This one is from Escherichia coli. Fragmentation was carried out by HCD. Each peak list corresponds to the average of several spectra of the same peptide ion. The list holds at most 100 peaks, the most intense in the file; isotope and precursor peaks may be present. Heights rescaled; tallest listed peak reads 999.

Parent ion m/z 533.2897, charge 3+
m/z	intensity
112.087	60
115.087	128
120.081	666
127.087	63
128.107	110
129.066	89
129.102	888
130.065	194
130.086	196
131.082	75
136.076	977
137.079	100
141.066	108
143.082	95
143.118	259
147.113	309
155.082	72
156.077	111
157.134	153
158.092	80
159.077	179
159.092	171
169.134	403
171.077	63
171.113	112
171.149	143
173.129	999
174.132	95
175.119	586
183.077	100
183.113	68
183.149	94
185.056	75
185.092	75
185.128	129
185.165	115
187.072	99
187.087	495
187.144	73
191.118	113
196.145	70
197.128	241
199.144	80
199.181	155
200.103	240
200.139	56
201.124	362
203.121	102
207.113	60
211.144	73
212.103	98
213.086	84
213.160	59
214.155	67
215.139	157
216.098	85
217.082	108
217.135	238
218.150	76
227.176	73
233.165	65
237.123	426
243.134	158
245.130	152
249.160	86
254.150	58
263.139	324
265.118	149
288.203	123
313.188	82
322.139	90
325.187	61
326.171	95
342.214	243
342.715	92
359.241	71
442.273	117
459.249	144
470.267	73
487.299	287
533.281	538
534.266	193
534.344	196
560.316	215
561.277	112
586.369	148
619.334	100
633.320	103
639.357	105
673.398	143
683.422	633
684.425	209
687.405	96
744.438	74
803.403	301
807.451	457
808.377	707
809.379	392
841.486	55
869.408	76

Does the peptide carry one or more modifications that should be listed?
No, none to report.

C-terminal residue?
Residue: arginine (R).

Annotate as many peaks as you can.
m/z 112.087: imm R-NH3
m/z 158.092: y(1)-NH3
m/z 175.119: y(1)
m/z 183.077: b(2)-NH3
m/z 200.103: b(2)
m/z 288.203: y(2)
m/z 313.188: b(3)
m/z 342.214: y(6) 2+
m/z 342.715: y(6) 2+ isotope
m/z 359.241: y(3)
m/z 487.299: y(4)
m/z 586.369: y(5)
m/z 683.422: y(6)
m/z 684.425: y(6) isotope
m/z 841.486: y(8)

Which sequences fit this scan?
AQLETVDSAPVQALR [99%]

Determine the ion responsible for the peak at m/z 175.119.
The ion observed at m/z 175.119 is y(1). It represents the last residue (R), charge 1+.